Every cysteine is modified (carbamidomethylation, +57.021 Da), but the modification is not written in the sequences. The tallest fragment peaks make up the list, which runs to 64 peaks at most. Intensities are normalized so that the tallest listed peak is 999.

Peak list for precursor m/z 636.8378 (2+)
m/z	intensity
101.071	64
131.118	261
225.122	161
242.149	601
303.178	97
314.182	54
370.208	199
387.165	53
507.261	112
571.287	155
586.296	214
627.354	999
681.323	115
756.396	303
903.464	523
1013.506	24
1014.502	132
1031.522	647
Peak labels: y3 = 303.18, y7 = 627.35, y7++ = 314.18, y8 = 756.40, y9 = 903.46, y10 = 1031.52, b2 = 242.15, b3 = 370.21, y10-H2O = 1013.51, y10-NH3 = 1014.50, y10-H2O++ = 507.26, y11-H2O++ = 571.29, b2-NH3 = 225.12, imm(Q) = 101.07
Suggested sequence: IQQFEPAGVGAR (probable)
Molecular formula: C56H89N17O17 | Calculated monoisotopic mass: 1271.6622 Da | Mass error: -0.9 ppm | Intensity explained: 86% | Bonds covered: 5 of 11 | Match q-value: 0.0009 | Neutral mass: 1271.661 Da

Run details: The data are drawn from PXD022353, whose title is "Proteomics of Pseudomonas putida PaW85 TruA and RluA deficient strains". The origin of the sample is Pseudomonas putida KT2440. The protease here was trypsin. Note that the instrument was LTQ Orbitrap XL.